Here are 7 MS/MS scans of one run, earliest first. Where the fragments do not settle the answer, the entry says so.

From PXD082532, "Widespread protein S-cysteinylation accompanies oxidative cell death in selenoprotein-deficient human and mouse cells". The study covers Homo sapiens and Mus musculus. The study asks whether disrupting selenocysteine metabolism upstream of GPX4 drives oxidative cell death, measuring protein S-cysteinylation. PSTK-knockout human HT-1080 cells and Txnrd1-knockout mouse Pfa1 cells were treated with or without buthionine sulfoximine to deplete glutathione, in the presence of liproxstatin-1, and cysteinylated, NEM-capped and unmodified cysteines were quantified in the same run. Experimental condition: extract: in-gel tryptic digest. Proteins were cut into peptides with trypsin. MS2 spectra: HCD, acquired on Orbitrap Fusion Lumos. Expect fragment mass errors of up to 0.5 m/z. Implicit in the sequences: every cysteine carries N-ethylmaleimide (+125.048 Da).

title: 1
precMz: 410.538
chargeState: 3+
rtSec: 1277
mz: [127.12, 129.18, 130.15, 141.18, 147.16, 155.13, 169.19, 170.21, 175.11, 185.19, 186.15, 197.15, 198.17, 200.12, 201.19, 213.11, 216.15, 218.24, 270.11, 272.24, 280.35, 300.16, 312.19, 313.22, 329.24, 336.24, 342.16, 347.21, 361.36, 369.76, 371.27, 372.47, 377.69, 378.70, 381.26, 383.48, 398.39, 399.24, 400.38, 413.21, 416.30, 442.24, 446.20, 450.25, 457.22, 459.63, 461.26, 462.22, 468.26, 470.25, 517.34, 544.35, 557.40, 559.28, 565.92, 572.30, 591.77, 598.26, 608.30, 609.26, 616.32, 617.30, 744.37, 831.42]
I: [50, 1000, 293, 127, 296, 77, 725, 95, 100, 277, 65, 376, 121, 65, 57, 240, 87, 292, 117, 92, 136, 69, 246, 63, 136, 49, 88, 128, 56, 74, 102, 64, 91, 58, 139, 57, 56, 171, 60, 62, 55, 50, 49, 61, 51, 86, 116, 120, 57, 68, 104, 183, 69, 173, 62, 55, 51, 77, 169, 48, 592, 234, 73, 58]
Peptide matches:
1. [+26.0157]-VADSSKGPDEAK	0.85
PTMs: an acetaldehyde adduct on the N-terminus; Monoisotopic mass: 1228.5935 Da
Peaks accounted for:
129.18	y1-H2O+
147.16	y1+
169.19	a2+
197.15	b2+
218.24	y2+
280.35	y5++
312.19	b3+
329.24	y3-H2O+
336.24	b7++
347.21	y3+
371.27	a4+
381.26	b4-H2O+
399.24	b4+
400.38	b4+ isotope
416.30	y8++
442.24	b9++
459.63	y9++
462.22	y4+
468.26	b5-H2O+
517.34	y10++
559.28	y5+
616.32	y6+
617.30	y6+ isotope
744.37	y7+
831.42	y8+

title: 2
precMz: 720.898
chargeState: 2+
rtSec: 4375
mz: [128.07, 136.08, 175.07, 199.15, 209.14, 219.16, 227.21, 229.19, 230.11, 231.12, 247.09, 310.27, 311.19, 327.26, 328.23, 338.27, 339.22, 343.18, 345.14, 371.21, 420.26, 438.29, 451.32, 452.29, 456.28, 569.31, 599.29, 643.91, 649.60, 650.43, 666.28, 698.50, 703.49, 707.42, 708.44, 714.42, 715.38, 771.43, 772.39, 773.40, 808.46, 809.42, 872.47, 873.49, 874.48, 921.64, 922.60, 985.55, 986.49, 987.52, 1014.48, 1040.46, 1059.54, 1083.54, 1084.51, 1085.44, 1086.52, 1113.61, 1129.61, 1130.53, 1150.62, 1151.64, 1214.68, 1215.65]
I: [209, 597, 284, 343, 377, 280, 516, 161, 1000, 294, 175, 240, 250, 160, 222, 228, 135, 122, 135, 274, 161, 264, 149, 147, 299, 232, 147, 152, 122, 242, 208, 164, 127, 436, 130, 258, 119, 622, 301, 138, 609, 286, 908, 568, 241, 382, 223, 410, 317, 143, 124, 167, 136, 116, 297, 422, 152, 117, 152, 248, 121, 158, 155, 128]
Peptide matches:
1. [+42.0106]-LATQLTGPVM[+15.9949]PVR	0.80
Peaks accounted for:
128.07	a1+
175.07	y1+
199.15	a2+
209.14	b2-H2O+
227.21	b2+
310.27	b3-H2O+
328.23	b3+
371.21	y3+
438.29	b4-H2O+
456.28	b4+
569.31	b5+
714.42	y6+
715.38	y6+ isotope
771.43	y7+
772.39	y7+ isotope
872.47	y8+
873.49	y8+ isotope
985.55	y9+
986.49	y9+ isotope
1113.61	y10+
1150.62	b11-NH3+
1214.68	y11+
1215.65	y11+ isotope

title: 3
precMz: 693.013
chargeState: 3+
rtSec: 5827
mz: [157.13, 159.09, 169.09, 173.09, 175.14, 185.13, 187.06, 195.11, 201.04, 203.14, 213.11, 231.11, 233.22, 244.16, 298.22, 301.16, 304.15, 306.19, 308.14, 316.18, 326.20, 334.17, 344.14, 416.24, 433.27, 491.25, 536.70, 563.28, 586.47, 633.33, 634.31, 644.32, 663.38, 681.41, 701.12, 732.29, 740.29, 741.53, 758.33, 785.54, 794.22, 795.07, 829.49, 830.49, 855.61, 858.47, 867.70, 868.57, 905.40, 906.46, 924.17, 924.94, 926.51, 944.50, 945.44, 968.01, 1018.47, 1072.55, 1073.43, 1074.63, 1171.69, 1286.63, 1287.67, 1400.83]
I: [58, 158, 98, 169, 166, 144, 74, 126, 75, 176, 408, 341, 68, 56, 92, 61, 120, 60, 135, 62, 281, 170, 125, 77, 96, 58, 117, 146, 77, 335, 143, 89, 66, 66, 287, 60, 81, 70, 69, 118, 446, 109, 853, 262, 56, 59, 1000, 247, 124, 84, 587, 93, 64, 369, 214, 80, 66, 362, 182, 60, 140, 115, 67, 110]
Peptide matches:
1. [+42.0106]-TSIFWNDVKDPVSIEER	0.85
PTMs: acetylation on the N-terminus; Formula: C93H141N23O31; Monoisotopic mass: 2076.0164 Da
Peaks accounted for:
157.13	y1-H2O+
159.09	imm(W)
175.14	y1+
203.14	a2+
213.11	b2-H2O+
231.11	b2+
304.15	y2+
316.18	a3+
326.20	b3-H2O+
344.14	b3+
416.24	y3-NH3+
433.27	y3+
491.25	b4+
536.70	y9++
586.47	y10++
633.33	y5+
634.31	y5+ isotope
644.32	y11++
701.12	y12++
732.29	y6+
794.22	y13++
829.49	y7+
830.49	y7+ isotope
858.47	y14-H2O++
867.70	y14++
924.17	y15++
926.51	y8-H2O+
944.50	y8+
945.44	y8+ isotope
1072.55	y9+
1073.43	y9+ isotope
1171.69	y10+
1286.63	y11+
1287.67	y11+ isotope
1400.83	y12+

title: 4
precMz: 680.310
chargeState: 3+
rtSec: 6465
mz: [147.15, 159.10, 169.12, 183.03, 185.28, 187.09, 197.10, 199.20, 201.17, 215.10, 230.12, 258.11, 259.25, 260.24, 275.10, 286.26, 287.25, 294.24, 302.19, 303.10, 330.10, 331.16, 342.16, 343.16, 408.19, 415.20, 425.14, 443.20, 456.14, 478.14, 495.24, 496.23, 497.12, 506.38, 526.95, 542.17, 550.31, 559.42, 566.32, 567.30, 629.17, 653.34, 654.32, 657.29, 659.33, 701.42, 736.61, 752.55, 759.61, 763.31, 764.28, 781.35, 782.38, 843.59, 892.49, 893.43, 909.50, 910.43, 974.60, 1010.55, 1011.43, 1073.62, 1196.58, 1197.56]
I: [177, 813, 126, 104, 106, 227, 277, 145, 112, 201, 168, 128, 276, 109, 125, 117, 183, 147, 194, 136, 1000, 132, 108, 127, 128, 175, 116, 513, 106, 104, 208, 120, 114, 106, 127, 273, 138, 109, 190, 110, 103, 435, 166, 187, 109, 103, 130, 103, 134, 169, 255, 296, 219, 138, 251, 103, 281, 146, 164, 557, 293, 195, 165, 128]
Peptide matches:
1. [+42.0106]-DGDLVDWWTQQSASNFK	0.85
PTMs: acetylation on the N-terminus; Formula: C91H127N23O31; Monoisotopic mass: 2037.9068 Da; Protein match: Neprilysin (MME, P08473)
Peaks accounted for:
147.15	y1+
159.10	imm(W)
187.09	a2+
197.10	b2-H2O+
215.10	b2+
294.24	y2+
302.19	a3+
330.10	b3+
408.19	y3+
415.20	a4+
425.14	b4-H2O+
443.20	b4+
495.24	y4+
542.17	b5+
566.32	y5+
653.34	y6+
654.32	y6+ isotope
657.29	b6+
781.35	y7+
909.50	y8+
910.43	y8+ isotope
1010.55	y9+
1011.43	y9+ isotope
1196.58	y10+
1197.56	y10+ isotope

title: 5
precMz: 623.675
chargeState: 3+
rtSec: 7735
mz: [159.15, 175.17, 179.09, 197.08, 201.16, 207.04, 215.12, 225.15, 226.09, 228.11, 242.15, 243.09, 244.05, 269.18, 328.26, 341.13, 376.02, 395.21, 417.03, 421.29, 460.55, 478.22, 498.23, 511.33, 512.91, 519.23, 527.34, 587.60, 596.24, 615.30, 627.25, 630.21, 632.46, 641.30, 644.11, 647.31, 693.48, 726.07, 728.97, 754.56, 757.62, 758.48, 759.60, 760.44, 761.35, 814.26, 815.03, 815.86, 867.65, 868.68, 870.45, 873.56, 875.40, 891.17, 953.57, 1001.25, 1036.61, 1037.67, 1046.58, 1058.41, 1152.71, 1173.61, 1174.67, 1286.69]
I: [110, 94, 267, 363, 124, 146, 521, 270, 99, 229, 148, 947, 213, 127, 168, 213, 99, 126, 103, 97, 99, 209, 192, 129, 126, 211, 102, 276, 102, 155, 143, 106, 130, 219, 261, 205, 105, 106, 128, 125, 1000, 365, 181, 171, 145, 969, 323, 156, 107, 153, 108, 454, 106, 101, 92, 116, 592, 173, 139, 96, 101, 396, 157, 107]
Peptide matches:
1. [+42.0106]-EAIGAVIHYLLQVGSEK	0.70
Peaks accounted for:
215.12	a2+
225.15	b2-H2O+
243.09	b2+
328.26	a3+
395.21	b4-H2O+
519.23	y5+
587.60	y10++
644.11	y11++
647.31	y6+
693.48	y12++
728.97	y13++
757.62	y14++
760.44	y7+
814.26	y15++
873.56	y8+
1036.61	y9+
1037.67	y9+ isotope
1173.61	y10+
1174.67	y10+ isotope
1286.69	y11+

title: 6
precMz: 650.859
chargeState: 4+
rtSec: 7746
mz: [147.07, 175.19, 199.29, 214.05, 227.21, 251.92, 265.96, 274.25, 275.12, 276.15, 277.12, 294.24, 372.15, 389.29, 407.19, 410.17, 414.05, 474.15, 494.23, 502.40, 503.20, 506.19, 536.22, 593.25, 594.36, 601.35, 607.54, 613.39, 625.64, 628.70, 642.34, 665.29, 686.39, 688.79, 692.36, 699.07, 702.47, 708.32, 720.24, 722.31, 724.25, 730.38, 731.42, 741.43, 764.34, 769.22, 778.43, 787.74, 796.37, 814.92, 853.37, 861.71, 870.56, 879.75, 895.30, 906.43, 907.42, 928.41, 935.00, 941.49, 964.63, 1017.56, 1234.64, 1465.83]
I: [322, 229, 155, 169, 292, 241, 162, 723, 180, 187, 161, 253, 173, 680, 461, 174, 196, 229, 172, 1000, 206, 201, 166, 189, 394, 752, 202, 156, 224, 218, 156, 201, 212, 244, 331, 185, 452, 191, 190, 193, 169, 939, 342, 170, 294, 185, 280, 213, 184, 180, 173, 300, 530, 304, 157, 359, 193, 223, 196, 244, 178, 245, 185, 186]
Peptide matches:
1. [+42.0106]-NHLVTLPEAIHFLTEIEVLDVR	0.85
PTMs: acetylation on the N-terminus; Formula: C119H190N30O35; Monoisotopic mass: 2599.4010 Da; Protein match: Protein flightless-1 homolog (FLII, Q13045)
Peaks accounted for:
175.19	y1+
251.92	y4++
274.25	y2+
276.15	b2-H2O+
294.24	b2+
389.29	y3+
407.19	b3+
502.40	y4+
503.20	y4+ isotope
506.19	b4+
601.35	y5+
625.64	b11-H2O++
699.07	b12-H2O++ or y18+++
702.47	b6-H2O+
708.32	b12++
730.38	y6+
731.42	y6+ isotope
814.92	b14++
870.56	b15-H2O++
879.75	b15++
941.49	y16++
1017.56	b9+

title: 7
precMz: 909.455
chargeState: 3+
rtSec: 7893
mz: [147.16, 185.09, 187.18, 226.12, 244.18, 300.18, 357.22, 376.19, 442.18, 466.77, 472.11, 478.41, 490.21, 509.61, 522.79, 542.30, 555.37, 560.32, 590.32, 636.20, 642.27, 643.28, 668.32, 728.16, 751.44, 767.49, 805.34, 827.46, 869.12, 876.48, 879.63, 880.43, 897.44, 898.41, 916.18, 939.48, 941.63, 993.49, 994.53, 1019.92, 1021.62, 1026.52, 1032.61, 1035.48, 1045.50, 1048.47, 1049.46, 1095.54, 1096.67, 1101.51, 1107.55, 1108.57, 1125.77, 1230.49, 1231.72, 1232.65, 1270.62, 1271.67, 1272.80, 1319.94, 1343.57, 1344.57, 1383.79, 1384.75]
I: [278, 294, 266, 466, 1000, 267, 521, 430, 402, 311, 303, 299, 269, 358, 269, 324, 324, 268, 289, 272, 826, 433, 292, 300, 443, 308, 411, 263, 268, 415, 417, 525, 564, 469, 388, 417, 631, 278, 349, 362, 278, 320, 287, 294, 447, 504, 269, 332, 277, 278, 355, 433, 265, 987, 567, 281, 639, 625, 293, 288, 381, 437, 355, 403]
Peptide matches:
1. [+42.0106]-DHFISPSAFGEILYNNFLFDIPK	0.70
Peaks accounted for:
147.16	y1+
226.12	y2-H2O+
244.18	y2+
357.22	y3+
442.18	b3+
522.79	b9++
555.37	b4+
642.27	b5+
643.28	b5+ isotope
879.63	y7+
897.44	b8+
993.49	y8+
994.53	y17++
1101.51	b10+
1107.55	y9+
1230.49	b11+
1270.62	y10+
1271.67	y10+ isotope
1343.57	b12+
1383.79	y11+